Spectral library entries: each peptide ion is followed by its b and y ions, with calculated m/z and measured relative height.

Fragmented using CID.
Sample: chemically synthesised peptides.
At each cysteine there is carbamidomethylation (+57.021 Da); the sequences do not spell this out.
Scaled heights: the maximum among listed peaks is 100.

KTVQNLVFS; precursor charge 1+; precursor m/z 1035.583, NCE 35
329.218 [1] b_3
352.187 [1] y_3
457.277 [4] b_4
465.271 [1] y_4
571.320 [4] b_5
579.314 [1] y_5
684.404 [21] b_6
707.372 [2] y_6
783.472 [78] b_7
806.441 [1] y_7
907.488 [1] y_8
930.541 [100] b_8

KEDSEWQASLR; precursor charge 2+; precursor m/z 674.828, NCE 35
258.145 [6] b_2
288.203 [5] y_2
295.127 [1] b_5²⁺
373.172 [21] b_3
375.235 [20] y_3
388.167 [1] b_6²⁺
445.230 [1] y_7²⁺
446.272 [36] y_4
452.196 [1] b_7²⁺
460.204 [2] b_4
531.230 [1] b_9²⁺
546.259 [7] y_9²⁺
574.331 [41] y_5
587.772 [1] b_10²⁺
589.246 [17] b_5
610.781 [3] y_10²⁺
760.410 [100] y_6
775.326 [11] b_6
889.453 [29] y_7
903.384 [10] b_7
974.421 [10] b_8
976.485 [79] y_8
1061.453 [5] b_9
1091.512 [90] y_9
1174.537 [10] b_10
1220.554 [87] y_10

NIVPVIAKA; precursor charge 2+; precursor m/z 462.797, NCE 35
218.150 [3] y_2
228.134 [45] b_2
289.187 [1] y_3
299.700 [4] y_6²⁺
327.203 [44] b_3
349.234 [2] y_7²⁺
402.271 [1] y_4
405.776 [1] y_8²⁺
418.274 [6] b_8²⁺
424.255 [1] b_4
501.340 [1] y_5
523.324 [1] b_5
598.392 [74] y_6
636.408 [1] b_6
697.461 [100] y_7
707.445 [5] b_7
810.545 [1] y_8
835.540 [1] b_8

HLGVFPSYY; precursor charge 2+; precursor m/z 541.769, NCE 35
182.081 [39] y_1
204.124 [1] b_4²⁺
251.150 [2] b_2
308.172 [1] b_3
326.184 [1] b_6²⁺
345.145 [19] y_2
369.700 [1] b_7²⁺
407.240 [18] b_4
432.177 [3] y_3
451.232 [34] b_8²⁺
529.229 [51] y_4
554.309 [59] b_5
651.361 [4] b_6
676.298 [16] y_5
738.393 [23] b_7
775.366 [1] y_6
832.388 [1] y_7
901.457 [100] b_8
945.472 [1] y_8

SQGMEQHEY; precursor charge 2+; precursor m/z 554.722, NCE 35
182.081 [7] y_1
216.098 [4] b_2
273.119 [11] b_3
288.624 [1] y_4²⁺
311.124 [4] y_2
404.160 [1] b_4
418.666 [1] y_6²⁺
447.177 [25] y_7²⁺
448.183 [3] y_3
464.185 [100] b_8²⁺
511.206 [2] y_8²⁺
533.202 [2] b_5
576.241 [2] y_4
661.261 [1] b_6
705.284 [4] y_5
798.320 [20] b_7
836.324 [2] y_6
893.346 [17] y_7
927.362 [15] b_8

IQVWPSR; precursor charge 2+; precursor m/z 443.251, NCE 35
175.119 [1] y_1
242.150 [49] b_2
262.151 [1] y_2
273.145 [1] y_4²⁺
322.679 [1] y_5²⁺
341.218 [22] b_3
359.204 [17] y_3
386.709 [5] y_6²⁺
527.298 [7] b_4
545.283 [38] y_4
624.350 [1] b_5
644.352 [100] y_5
711.382 [1] b_6
772.410 [1] y_6

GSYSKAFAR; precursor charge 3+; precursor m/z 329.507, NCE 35
145.061 [13] b_2
175.119 [3] y_1
197.116 [2] y_3²⁺
232.634 [2] y_4²⁺
246.156 [2] y_2
262.129 [1] b_5²⁺
296.682 [2] y_5²⁺
297.648 [2] b_6²⁺
308.124 [2] b_3
340.198 [19] y_6²⁺
371.182 [1] b_7²⁺
393.224 [3] y_3
395.156 [1] b_4
406.701 [1] b_8²⁺
421.730 [100] y_7²⁺
464.262 [2] y_4
465.246 [1] y_8²⁺
523.251 [1] b_5
592.357 [1] y_5
594.288 [1] b_6
679.389 [1] y_6